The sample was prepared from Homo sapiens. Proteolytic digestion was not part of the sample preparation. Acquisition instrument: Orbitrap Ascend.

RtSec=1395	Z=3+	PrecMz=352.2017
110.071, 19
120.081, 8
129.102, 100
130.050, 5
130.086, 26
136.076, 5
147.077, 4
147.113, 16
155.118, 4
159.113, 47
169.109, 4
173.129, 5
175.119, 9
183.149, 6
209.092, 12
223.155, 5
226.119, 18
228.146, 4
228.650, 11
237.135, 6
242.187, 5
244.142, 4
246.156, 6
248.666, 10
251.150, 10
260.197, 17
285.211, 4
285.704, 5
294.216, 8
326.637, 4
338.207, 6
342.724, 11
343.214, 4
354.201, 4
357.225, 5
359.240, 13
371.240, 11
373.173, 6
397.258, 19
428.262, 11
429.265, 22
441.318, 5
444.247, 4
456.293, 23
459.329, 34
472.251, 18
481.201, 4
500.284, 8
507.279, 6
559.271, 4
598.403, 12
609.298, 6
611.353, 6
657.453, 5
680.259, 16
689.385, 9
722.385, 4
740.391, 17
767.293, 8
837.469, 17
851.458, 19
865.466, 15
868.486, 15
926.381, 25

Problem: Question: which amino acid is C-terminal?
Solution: Lysine (K).

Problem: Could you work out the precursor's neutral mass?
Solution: From (m/z − 1.00728) × 3 we get 1053.583 Da.

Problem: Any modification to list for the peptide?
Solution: The answer is no.

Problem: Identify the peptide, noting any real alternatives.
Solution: SVKEDVHLK [0.99]

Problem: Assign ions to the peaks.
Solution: [(129.102, "y1-18"), (159.113, "a2"), (130.086, "y1-17"), (397.258, "y3"), (110.071, "imm. H"), (851.458, "y7-17"), (740.391, "y6"), (260.197, "y2"), (147.113, "y1"), (868.486, "y7"), (248.666, "y4^2"), (611.353, "y5"), (373.173, "int KED"), (242.187, "y2-18"), (722.385, "y6-18"), (444.247, "b4"), (481.201, "int EDVH"), (559.271, "b5")]